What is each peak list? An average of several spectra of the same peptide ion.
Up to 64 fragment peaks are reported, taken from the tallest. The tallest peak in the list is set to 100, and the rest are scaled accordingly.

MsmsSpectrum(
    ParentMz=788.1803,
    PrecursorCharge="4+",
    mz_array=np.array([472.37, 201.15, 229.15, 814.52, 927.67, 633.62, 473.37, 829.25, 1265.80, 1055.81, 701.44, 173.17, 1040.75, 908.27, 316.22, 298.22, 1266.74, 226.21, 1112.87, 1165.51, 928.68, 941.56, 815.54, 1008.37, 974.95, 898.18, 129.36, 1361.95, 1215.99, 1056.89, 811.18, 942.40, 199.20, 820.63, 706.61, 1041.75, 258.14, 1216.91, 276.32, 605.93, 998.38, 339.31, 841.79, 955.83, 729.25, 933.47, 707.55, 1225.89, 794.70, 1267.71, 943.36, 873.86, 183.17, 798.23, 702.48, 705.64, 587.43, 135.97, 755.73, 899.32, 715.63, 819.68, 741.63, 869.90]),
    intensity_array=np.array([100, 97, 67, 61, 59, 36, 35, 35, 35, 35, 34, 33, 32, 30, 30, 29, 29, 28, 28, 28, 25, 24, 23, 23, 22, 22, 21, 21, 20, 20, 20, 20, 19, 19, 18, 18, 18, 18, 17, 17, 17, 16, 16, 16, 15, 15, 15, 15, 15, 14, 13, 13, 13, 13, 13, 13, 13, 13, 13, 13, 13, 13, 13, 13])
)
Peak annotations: 276.32 y2 +EK, 472.37 y4 +PV, 587.43 y5 +D, 701.44 y6 +N, 814.52 y7 +L, 927.67 y8 +I, 1040.75 y9 +I, 1265.80 y11 +PQ, 633.62 y11^2, 873.86 y15^2, 1008.37 y17^2 +LR, 1165.51 y20^2 +NSL, 1215.99 y21^2 +T, 908.27 y24^3 +SGF, 974.95 y26^3 +SL, 229.15 b2 +VE, 316.22 b3 +S, 869.90 b16^2, 1055.81 b19^2 +FPQ, 298.22 b3-H2O, 201.15 a2, 811.18 b15-H2O^2 or y21^3, 473.37 y4+i, 815.54 y7+i, 928.68 y8+i, 1041.75 y9+i, 1266.74 y11+i
Peptide call: VESLSGFTNSLLRPHVFPQIILNDPVEK (secure, 99%)
Mods: none
Molecular formula: C144H229N37O42
Calculated mass: 3148.6921 Da

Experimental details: The sample material stems from Zea mays. Precursors were fragmented using HCD. Fragment tolerance: 0.5 m/z.